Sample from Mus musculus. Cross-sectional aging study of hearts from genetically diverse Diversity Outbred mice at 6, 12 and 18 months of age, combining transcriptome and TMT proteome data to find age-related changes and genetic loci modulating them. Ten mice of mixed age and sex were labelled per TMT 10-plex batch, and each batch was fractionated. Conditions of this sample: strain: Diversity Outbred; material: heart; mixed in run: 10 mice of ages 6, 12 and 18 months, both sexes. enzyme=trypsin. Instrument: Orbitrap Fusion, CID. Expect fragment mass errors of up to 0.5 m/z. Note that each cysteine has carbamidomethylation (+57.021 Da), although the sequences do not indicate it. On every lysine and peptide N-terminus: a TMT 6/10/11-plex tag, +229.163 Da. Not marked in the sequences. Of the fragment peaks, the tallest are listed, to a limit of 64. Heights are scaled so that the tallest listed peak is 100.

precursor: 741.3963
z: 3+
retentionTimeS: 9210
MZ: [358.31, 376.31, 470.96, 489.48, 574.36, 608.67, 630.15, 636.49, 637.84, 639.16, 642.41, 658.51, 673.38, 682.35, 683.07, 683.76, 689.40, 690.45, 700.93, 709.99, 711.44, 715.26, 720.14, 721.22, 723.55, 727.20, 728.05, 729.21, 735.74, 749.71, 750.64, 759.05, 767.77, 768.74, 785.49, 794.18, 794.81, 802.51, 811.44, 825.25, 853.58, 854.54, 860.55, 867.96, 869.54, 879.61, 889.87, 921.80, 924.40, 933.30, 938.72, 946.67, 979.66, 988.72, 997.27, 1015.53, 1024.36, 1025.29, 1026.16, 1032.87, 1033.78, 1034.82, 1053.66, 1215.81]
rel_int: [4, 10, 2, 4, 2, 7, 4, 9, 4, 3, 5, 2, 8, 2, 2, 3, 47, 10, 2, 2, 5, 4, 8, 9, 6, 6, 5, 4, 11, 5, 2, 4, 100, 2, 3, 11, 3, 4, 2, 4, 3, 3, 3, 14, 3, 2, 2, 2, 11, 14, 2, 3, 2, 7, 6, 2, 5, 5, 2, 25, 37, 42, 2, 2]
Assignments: 376.31 (y1); 489.48 (y2); 636.49 (y3); 749.71 (y4); 639.16 (y8++); 767.77 (y11++); 933.30 (y14++); 574.36 (b3); 689.40 (b4); 802.51 (b5); 946.67 (b7); 794.18 (b12++); 673.38 (y9-H2O++); 924.40 (b14++ or y14-H2O++); 735.74 (precursor-H2O+++); 690.45 (b4 M+1); 750.64 (y4 M+1)
Peptide candidates:
#1 QSEDLGSQFTEIFIK, carrying a sodium ion in place of a proton (+21.982 Da) at an undetermined site	0.90
Species: Mus musculus
Precursor neutral mass: 2221.167 Da